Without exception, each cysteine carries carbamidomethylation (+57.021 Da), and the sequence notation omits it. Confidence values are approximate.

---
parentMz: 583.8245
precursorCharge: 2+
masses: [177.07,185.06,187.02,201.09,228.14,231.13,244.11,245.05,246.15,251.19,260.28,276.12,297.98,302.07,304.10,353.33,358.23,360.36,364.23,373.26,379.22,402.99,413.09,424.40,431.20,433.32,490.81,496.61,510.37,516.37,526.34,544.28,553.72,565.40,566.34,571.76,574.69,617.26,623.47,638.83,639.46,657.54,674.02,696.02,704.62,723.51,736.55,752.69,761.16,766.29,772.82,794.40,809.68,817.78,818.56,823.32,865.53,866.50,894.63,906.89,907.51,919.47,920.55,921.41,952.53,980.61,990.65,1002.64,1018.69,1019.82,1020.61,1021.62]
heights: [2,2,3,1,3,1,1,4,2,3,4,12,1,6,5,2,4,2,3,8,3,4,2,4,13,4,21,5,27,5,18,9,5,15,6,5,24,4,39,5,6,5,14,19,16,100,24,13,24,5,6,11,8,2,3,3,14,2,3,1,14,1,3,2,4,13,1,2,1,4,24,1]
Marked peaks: 260.28 [y2], 373.26 [y3], 510.37 [y4], 623.47 [y5], 736.55 [y6], 865.53 [y7], 433.32 [y7++], 980.61 [y8], 490.81 [y8++], 187.02 [b2], 302.07 [b3], 431.20 [b4], 544.28 [b5], 794.40 [b7], 907.51 [b8], 1020.61 [b9], 413.09 [b4-H2O], 639.46 [b6-H2O], 526.34 [y9++ or b5-H2O], 574.69 [precursor-H2O++], 866.50 [y7 isotope], 1021.62 [b9 isotope]
Best match: DADEILHLIK (99%)
Formula: C52H87N13O17 | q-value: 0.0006 | Protein match: UPF0358 protein NWMN_0977 (NWMN_0977, A6QFW7) | Location: 18-27 | Organism: Staphylococcus aureus | Measured neutral mass: 1165.634 Da | Order not shown by the fragments: D1-A2

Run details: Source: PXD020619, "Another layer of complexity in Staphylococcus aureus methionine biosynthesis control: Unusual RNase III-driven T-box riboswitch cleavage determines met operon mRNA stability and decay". Organism(s): Staphylococcus aureus subsp. aureus str. Newman. Recorded for this sample: strain: Newman; material: cells; medium: chemically defined medium without methionine; treatment: methionine addition after methionine deprivation; dose: 10 mM methionine. Digestion of the proteins employed trypsin. Fragment m/z values are accurate only to about 0.5.